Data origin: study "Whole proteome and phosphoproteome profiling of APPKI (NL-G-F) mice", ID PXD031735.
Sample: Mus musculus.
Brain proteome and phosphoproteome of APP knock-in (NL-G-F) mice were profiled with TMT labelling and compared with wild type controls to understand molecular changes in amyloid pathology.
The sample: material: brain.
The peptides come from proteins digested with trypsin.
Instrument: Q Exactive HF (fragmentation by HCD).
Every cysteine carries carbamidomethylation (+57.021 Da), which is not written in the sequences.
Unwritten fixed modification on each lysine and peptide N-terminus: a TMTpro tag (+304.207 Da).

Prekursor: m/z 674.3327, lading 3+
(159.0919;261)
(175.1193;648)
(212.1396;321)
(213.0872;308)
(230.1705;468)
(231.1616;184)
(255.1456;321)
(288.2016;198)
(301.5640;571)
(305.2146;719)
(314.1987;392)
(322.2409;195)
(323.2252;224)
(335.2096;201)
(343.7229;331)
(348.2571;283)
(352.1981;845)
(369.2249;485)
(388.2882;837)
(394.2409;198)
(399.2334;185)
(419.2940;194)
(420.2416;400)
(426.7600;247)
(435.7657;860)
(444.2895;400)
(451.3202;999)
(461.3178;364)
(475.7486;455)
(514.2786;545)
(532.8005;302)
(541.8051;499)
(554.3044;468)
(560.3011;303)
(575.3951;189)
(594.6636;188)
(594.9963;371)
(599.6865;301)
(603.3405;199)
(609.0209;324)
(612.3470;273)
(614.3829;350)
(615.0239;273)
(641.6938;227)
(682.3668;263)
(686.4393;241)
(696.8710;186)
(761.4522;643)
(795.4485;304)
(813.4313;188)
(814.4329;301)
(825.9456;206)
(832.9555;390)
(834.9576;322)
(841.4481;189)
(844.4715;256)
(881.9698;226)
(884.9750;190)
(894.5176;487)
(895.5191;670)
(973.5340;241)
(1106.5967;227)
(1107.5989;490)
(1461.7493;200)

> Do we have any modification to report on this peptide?
Yes (phosphorylation on S3 and phosphorylation on S5).

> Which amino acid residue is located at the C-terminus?
Lysine, i.e. K.

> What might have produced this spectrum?
RRS(+79.97)PS(+79.97)PDFYK
Reliability: 0.90

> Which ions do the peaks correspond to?
231.1616 = b1++, 305.2146 = tag ion, 343.7229 = b3-H3PO4++, 451.3202 = y1, 461.3178 = b1, 475.7486 = b5-H3PO4++, 614.3829 = y2, 686.4393 = b3-H3PO4, 761.4522 = y3, 973.5340 = y5

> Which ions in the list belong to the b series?
b1.